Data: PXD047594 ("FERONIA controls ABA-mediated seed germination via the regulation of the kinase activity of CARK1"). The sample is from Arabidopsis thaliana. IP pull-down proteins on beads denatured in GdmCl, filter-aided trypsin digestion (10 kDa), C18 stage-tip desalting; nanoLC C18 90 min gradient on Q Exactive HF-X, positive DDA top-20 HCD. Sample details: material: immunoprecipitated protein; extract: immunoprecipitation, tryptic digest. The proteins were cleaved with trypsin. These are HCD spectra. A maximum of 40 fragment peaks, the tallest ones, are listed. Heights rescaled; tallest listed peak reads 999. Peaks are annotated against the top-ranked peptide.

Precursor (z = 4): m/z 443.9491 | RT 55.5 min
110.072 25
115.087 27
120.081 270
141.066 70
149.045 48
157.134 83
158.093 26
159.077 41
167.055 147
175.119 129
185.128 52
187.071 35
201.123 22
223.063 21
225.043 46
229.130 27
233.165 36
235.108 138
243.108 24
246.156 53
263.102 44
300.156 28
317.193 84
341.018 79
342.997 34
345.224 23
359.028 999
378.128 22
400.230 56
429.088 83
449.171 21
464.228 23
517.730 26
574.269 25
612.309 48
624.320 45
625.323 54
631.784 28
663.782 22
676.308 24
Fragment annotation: 120.081 imm(F) | 157.134 a2 | 158.093 y1-NH3 | 175.119 y1 | 185.128 b2 | 229.130 y2-NH3 | 246.156 y2 | 300.156 b3 | 317.193 y3 | 400.230 y4-CH4SO | 464.228 y4 | 612.309 y6-CH4SO | 676.308 y6
Suggested sequence: IADFDLSNQAPDM[+15.9949]AAR with a sodium ion in place of a proton (+21.982 Da); the site is not settled
Confidence: 0.90